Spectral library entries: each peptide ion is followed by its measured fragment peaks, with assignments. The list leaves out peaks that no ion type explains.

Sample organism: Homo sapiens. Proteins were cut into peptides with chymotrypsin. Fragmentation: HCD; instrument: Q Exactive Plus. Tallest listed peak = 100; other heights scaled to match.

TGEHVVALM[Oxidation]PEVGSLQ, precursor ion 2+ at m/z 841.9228
<pre>
mass 110.072 | intensity 7 | annotation imm H
mass 130.050 | intensity 22 | annotation y1-NH3
mass 147.076 | intensity 72 | annotation y1
mass 199.107 | intensity 11 | annotation int PE-CO
mass 227.102 | intensity 29 | annotation int PE
mass 244.128 | intensity 7 | annotation int VGS
mass 260.160 | intensity 33 | annotation y2
mass 326.171 | intensity 17 | annotation int PEV
mass 383.193 | intensity 9 | annotation int PEVG
mass 404.213 | intensity 13 | annotation y4
mass 425.180 | intensity 6 | annotation b4
mass 470.223 | intensity 8 | annotation int PEVGS
mass 477.738 | intensity 13 | annotation b9^2
mass 496.249 | intensity 8 | annotation a5
mass 503.283 | intensity 10 | annotation y5
mass 524.245 | intensity 26 | annotation b5
mass 590.787 | intensity 12 | annotation b11^2
mass 623.315 | intensity 29 | annotation b6
mass 694.349 | intensity 24 | annotation b7
mass 711.365 | intensity 8 | annotation y7-H2O
mass 729.377 | intensity 31 | annotation y7
mass 807.435 | intensity 42 | annotation b8
mass 890.467 | intensity 11 | annotation b9-CH4SO
mass 954.469 | intensity 100 | annotation b9
mass 1180.565 | intensity 12 | annotation b11
mass 1279.637 | intensity 8 | annotation b12
mass 1336.656 | intensity 7 | annotation b13
</pre>
Conf.: 99%

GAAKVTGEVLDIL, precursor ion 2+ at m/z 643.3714
<pre>
mass 101.070 | intensity 5 | annotation a2
mass 129.066 | intensity 5 | annotation b2
mass 132.102 | intensity 5 | annotation y1
mass 185.165 | intensity 3 | annotation int VL-CO
mass 200.139 | intensity 5 | annotation int AK
mass 201.123 | intensity 31 | annotation int VT
mass 213.159 | intensity 4 | annotation int VL
mass 229.118 | intensity 34 | annotation int EV
mass 245.186 | intensity 22 | annotation y2
mass 286.139 | intensity 3 | annotation int GEV
mass 328.188 | intensity 18 | annotation int VLD
mass 342.202 | intensity 3 | annotation y3-H2O
mass 357.693 | intensity 5 | annotation b8^2
mass 387.187 | intensity 4 | annotation int VTGE
mass 407.228 | intensity 7 | annotation b9^2
mass 409.252 | intensity 4 | annotation b5-H2O
mass 427.266 | intensity 20 | annotation b5
mass 463.769 | intensity 4 | annotation b10^2
mass 521.283 | intensity 5 | annotation b11^2
mass 528.314 | intensity 17 | annotation b6
mass 585.335 | intensity 5 | annotation b7
mass 696.366 | intensity 5 | annotation b8-H2O
mass 714.377 | intensity 56 | annotation b8
mass 795.434 | intensity 5 | annotation b9-H2O
mass 813.445 | intensity 69 | annotation b9
mass 926.529 | intensity 12 | annotation b10
mass 1023.550 | intensity 5 | annotation b11-H2O
mass 1041.556 | intensity 100 | annotation b11
</pre>
Conf.: 99%

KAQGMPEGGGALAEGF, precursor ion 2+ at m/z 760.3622
<pre>
mass 101.071 | intensity 13 | annotation imm Q
mass 102.055 | intensity 17 | annotation imm E
mass 120.081 | intensity 49 | annotation imm F
mass 166.086 | intensity 80 | annotation y1
mass 173.092 | intensity 14 | annotation int AE-CO
mass 185.128 | intensity 13 | annotation int AL
mass 201.087 | intensity 44 | annotation int AE
mass 223.107 | intensity 63 | annotation y2
mass 227.102 | intensity 12 | annotation int PE
mass 242.149 | intensity 50 | annotation int GAL
mass 258.108 | intensity 25 | annotation int AEG
mass 334.139 | intensity 25 | annotation y3-H2O
mass 352.150 | intensity 12 | annotation y3
mass 457.211 | intensity 23 | annotation b10^2
mass 469.202 | intensity 16 | annotation int PEGGGA
mass 492.730 | intensity 32 | annotation b11^2
mass 499.233 | intensity 12 | annotation b5-NH3
mass 516.259 | intensity 63 | annotation b5
mass 549.274 | intensity 16 | annotation b12^2
mass 742.347 | intensity 12 | annotation b7
mass 913.418 | intensity 21 | annotation b10
mass 984.454 | intensity 100 | annotation b11
mass 1004.467 | intensity 17 | annotation y11
mass 1097.541 | intensity 42 | annotation b12
mass 1168.575 | intensity 29 | annotation b13
</pre>
Conf.: 99%